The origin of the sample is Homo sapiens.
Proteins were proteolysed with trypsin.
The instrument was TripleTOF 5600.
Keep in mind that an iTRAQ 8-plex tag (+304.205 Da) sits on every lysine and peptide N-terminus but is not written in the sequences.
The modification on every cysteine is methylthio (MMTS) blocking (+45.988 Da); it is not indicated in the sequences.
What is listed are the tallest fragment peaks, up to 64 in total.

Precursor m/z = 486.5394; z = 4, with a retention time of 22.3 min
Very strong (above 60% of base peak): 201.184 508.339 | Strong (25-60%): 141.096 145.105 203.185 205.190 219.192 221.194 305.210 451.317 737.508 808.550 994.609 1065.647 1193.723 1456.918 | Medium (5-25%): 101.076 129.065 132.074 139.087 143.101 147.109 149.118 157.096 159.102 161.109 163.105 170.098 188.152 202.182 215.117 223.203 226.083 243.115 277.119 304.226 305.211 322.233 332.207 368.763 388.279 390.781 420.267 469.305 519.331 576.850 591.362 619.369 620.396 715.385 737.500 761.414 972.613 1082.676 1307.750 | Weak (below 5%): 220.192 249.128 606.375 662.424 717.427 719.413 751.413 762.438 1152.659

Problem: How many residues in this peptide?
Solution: Length: 10 residues.

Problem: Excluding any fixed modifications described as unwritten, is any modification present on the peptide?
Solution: No, there is none to report.

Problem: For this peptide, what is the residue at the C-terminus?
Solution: Residue: lysine (K).

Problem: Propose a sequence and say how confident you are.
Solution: KAEGAQNQGK
Est. probability: 0.99

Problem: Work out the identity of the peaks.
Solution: 305.211 [whole tag]; 451.317 [y1]; 469.305 [b3²⁺]; 508.339 [y2]; 619.369 [y3-NH3]; 737.508 [b1]; 808.550 [b2]; 994.609 [b4]; 1065.647 [b5]; 1307.750 [b7]

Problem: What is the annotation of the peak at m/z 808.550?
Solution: The ion observed at m/z 808.550 is b2. It represents the first 2 residues (KA), charge 1+.

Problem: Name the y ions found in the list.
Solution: y1 and y2.

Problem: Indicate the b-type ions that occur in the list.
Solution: b1, b2, b3, b4, b5 and b7.

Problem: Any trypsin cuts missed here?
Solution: No cut occurred after K1, so the count is 1.